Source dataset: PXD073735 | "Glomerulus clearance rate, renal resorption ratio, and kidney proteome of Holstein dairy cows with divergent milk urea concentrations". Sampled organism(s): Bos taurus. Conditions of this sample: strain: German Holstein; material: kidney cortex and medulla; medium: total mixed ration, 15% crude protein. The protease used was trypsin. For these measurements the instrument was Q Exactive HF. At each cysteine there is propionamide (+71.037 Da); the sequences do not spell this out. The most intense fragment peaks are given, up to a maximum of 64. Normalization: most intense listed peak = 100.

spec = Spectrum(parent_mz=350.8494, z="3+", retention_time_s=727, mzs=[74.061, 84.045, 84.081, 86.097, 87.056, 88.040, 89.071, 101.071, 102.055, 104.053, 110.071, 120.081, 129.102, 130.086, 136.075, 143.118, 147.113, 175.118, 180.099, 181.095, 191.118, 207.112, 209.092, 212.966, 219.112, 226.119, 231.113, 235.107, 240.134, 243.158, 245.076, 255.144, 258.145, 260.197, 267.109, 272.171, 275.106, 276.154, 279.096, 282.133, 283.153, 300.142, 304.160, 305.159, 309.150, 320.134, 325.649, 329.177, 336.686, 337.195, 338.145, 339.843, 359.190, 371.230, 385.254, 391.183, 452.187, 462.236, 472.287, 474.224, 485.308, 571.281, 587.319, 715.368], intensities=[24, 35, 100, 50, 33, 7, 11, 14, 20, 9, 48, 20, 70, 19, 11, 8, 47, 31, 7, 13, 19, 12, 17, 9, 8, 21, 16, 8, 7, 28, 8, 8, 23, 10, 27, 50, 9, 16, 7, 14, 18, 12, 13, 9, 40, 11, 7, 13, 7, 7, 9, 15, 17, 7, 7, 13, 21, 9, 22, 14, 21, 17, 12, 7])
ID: HEANNPQLK
Assignment confidence: 0.99
Elemental formula: C44H71N15O15; Theoretical neutral mass: 1049.5254 Da; Explained intensity: 49%; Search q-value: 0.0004; Residues the ladder does not order: H1-E2, P6-Q7
Identified fragments: 74.061 [y1++], 84.045 [imm E-H2O], 84.081 [imm K-NH3], 86.097 [imm L/I], 87.056 [imm N], 101.071 [imm Q], 102.055 [imm E], 110.071 [imm H], 129.102 [y1-H2O+], 130.086 [y1-NH3+], 147.113 [y1+], 243.158 [y4++], 260.197 [y2+], 267.109 [b2+], 275.106 [b5-NH3++], 320.134 [b3-H2O+], 338.145 [b3+], 371.230 [y3-NH3+], 452.187 [b4+], 485.308 [y4+]